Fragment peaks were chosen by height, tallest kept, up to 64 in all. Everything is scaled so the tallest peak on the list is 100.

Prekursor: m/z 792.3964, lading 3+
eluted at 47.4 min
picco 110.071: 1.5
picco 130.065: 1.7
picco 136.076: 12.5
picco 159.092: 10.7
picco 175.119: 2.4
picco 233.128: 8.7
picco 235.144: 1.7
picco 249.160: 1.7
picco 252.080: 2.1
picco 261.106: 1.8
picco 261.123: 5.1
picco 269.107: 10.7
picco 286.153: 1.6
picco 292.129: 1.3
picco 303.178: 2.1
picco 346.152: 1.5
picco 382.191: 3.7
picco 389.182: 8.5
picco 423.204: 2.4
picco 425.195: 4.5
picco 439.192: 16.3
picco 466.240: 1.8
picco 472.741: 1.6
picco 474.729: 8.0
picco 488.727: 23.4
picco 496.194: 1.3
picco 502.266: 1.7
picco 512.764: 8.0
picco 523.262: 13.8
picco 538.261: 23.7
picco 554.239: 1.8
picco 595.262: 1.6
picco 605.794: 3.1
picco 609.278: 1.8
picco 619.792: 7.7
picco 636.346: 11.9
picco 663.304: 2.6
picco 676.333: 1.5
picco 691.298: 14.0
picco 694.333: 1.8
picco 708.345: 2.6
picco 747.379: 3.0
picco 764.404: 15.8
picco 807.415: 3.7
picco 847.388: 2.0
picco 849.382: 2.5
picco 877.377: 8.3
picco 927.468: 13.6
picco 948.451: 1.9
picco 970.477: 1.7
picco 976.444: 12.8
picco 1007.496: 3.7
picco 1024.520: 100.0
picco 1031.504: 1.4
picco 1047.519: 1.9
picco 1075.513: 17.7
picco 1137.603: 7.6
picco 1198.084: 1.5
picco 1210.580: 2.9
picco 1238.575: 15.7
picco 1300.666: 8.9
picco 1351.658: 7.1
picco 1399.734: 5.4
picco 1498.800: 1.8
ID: MHIGDHWVVYIPYQLGYGAR
How sure: near certain, 99%
Modified residues: none; Monoisotopic mass: 2374.1681 Da; Precursor error: -0.3 ppm; Matched intensity: 90%; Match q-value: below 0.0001
Assigned peaks: 175.119 -> y1, 303.178 -> y3, 466.240 -> y4, 523.262 -> y5, 636.346 -> y6, 764.404 -> y7, 927.468 -> y8, 1024.520 -> y9, 512.764 -> y9++, 1137.603 -> y10, 1300.666 -> y11, 1399.734 -> y12, 1498.800 -> y13, 269.107 -> b2, 382.191 -> b3, 554.239 -> b5, 691.298 -> b6, 346.152 -> b6++, 877.377 -> b7, 439.192 -> b7++, 976.444 -> b8, 488.727 -> b8++, 1075.513 -> b9, 538.261 -> b9++, 1238.575 -> b10, 619.792 -> b10++, 1351.658 -> b11, 676.333 -> b11++, 286.153 -> y3-NH3, 747.379 -> y7-NH3, 1007.496 -> y9-NH3, 663.304 -> a6, 849.382 -> a7, 948.451 -> a8, 1047.519 -> a9, 1210.580 -> a10, 233.128 -> int PY-CO, 261.123 -> int PY, 292.129 -> int YQ, 389.182 -> int PYQ, 496.194 -> int GDHW, 502.266 -> int IPYQ, 110.071 -> immonium H, 136.076 -> immonium Y, 159.092 -> immonium W

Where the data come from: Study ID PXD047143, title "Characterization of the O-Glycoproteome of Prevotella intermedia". The sample was prepared from Prevotella intermedia ATCC 25611 = DSM 20706. The proteins had been digested by trypsin. The instrument in this experiment was Orbitrap Fusion Lumos.